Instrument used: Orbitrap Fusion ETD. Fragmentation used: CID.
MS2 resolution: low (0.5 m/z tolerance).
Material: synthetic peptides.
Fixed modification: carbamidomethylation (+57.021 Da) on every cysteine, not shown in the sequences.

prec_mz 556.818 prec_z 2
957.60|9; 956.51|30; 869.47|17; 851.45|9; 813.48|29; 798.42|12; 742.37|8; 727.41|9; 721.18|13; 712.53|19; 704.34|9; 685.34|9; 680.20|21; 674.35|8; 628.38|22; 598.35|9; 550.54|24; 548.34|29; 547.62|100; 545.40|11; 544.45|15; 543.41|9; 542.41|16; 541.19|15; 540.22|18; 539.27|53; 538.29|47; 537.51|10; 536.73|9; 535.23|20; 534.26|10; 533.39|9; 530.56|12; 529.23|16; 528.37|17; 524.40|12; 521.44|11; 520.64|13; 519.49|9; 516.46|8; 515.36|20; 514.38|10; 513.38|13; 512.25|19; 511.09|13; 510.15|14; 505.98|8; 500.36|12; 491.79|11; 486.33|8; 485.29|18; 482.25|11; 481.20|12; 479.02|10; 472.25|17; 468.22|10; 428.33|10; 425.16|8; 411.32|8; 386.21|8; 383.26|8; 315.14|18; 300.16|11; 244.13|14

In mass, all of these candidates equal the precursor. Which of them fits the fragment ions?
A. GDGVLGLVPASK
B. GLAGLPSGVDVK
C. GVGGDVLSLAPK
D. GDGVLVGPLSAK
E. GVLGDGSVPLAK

Final answer: C, GVGGDVLSLAPK.

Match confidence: 99%
Fragment matches:
244.13	y2
315.14	y3
386.21	b5
411.32	y4-NH3
428.33	y4
485.29	b6
515.36	y5
516.46	y5 M+1
528.37	y11^2
547.62	prec-H2O^2
598.35	b7
628.38	y6
685.34	b8
727.41	y7
798.42	b9
851.45	b10-H2O
869.47	b10
956.51	y10
957.60	y10 M+1